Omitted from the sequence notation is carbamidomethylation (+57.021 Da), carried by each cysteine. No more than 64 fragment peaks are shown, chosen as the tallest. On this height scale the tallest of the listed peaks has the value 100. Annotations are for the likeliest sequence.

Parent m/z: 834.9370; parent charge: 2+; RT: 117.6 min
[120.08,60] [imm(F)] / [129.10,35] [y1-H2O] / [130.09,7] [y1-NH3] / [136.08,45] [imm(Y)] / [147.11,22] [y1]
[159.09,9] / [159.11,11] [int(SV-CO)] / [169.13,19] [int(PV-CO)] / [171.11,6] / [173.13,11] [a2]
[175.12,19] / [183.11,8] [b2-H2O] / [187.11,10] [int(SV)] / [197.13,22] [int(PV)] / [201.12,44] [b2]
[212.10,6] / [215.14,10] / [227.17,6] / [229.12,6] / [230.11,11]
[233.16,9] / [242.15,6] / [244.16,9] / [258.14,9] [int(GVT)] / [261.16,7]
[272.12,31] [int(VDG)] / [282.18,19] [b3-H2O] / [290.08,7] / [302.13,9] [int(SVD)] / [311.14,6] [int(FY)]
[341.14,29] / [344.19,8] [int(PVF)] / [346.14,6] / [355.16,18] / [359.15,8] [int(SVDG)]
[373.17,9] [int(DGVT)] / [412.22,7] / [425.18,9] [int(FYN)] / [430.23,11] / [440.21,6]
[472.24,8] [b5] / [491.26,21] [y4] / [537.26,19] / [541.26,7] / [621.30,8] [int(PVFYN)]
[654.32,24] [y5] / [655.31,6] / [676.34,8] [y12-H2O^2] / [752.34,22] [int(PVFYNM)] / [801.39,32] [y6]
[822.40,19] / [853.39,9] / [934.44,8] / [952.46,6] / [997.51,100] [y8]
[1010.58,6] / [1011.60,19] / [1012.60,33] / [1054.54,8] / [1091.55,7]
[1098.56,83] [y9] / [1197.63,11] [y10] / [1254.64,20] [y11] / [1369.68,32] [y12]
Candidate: ISVDGVTPVFYNMVK (secure, 99%)
Modified residues: none; Molecular formula: C77H121N17O22S; Calculated monoisotopic mass: 1667.8593 Da; Mass error: +0.1 ppm; Explained intensity: 70%; Bonds covered: 10 of 14; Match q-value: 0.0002; Measured neutral mass: 1667.859 Da; Residues the ladder does not order: I1-S2, P8-V9, N12-V14

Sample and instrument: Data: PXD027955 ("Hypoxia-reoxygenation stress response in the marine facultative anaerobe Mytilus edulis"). The sample was taken from Mytilus edulis. Sample details: material: digestive gland mitochondria; extract: phosphoprotein enrichment; treatment: hypoxia-reoxygenation (10 min anoxia, 15 min reoxygenation). The enzyme used for digestion was trypsin. Which instrument? Q Exactive.